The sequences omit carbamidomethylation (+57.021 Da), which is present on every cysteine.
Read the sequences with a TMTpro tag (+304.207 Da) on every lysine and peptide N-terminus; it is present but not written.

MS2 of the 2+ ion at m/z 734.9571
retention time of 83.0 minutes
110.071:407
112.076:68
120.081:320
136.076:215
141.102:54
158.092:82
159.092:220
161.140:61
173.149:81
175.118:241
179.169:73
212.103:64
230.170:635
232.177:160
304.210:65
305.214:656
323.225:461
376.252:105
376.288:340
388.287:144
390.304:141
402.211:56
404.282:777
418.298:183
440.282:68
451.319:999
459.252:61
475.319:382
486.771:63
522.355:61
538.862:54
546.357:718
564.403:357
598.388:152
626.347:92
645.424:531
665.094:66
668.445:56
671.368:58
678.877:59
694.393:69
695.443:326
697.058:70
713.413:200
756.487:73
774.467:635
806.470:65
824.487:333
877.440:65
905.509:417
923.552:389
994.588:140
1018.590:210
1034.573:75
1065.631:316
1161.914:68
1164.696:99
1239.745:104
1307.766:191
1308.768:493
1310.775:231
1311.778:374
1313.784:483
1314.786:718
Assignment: VAAVEMLK (0.99)
Chemical formula: C54[13C]14H119N11[15N]4O17S | Monoisotopic mass: 1467.8980 Da | Precursor error: +1.1 ppm | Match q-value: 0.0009 | Protein match: Unconventional myosin-Id (MYO1D, O94832) | Protein's organism: Homo sapiens | Precursor neutral mass: 1467.900 Da
Fragment annotation: tag ion = 305.214, a1 = 376.288, b1 = 404.282, y1 = 451.319, b2 = 475.319, b3 = 546.357, y2 = 564.403, b4 = 645.424, y3 = 695.443, b5 = 774.467, y4-H2O = 806.470, y4 = 824.487, b6 = 905.509, y5 = 923.552, y6 = 994.588, b7 = 1018.590, y7 = 1065.631

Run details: Taxon: Homo sapiens. The peptides come from proteins digested with trypsin. Fragmentation was carried out by HCD, with Orbitrap Exploris 480 as the instrument.